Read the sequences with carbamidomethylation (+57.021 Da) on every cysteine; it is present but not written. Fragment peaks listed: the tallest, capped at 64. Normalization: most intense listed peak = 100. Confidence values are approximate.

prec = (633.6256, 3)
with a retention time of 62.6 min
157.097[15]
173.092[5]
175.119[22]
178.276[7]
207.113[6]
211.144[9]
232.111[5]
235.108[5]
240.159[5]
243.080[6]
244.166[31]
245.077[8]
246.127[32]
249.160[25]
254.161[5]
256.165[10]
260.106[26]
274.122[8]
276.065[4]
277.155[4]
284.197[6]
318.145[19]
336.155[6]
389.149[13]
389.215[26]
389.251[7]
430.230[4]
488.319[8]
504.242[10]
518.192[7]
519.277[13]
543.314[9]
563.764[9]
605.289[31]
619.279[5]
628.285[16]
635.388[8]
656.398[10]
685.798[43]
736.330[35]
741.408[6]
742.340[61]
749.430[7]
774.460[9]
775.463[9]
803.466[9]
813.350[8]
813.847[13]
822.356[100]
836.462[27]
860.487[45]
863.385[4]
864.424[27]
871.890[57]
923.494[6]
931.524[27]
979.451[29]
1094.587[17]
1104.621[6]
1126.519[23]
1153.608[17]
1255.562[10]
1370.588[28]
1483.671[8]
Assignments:
y1+ +R: 175.119
y3+ +VD: 389.215
y4+ +D: 504.242
y5+ +T: 605.289
y6+ +M: 736.330
y7+ +K: 864.424
y8+ +D: 979.451
y9+ +F: 1126.519
y9++: 563.764
y10+ +E: 1255.562
y10++: 628.285
y11+ +D: 1370.588
y11++: 685.798
y12+ +I: 1483.671
y12++: 742.340
y13++ +C: 822.356
y14++ +V: 871.890
b2+ +GV: 157.097
b3+ +V: 256.165
y10-H2O++: 619.279
y13-H2O++: 813.350
y13-NH3++: 813.847
y14-NH3++: 863.385
int. VC-CO: 232.111
int. DE: 245.077
int. CI-CO: 246.127
int. VC: 260.106
int. CI: 274.122
int. CID: 389.149
int. CIDE: 518.192
Candidates, best first: {"GVVCIDEFDKMTDVDR": "high, 99%"}
Precursor mass error: -0.0 ppm | Share of listed intensity explained: 64% | Cleavages seen: 13 of 15 | Organism: Saccharomyces cerevisiae | Measured neutral mass: 1897.855 Da

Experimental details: The sample derives from Saccharomyces cerevisiae. Conditions of this sample: run type: fraction series; material: purified MCM2-7 double hexamer-Sld3/Sld7 protein complex; treatment: BS3 crosslinking; dose: 5 mM BS3; extract: tryptic peptides, size exclusion enriched crosslinked peptides; fraction: SEC fraction 10. The proteins underwent trypsin digestion. The mass spectrometer was Orbitrap Fusion Lumos.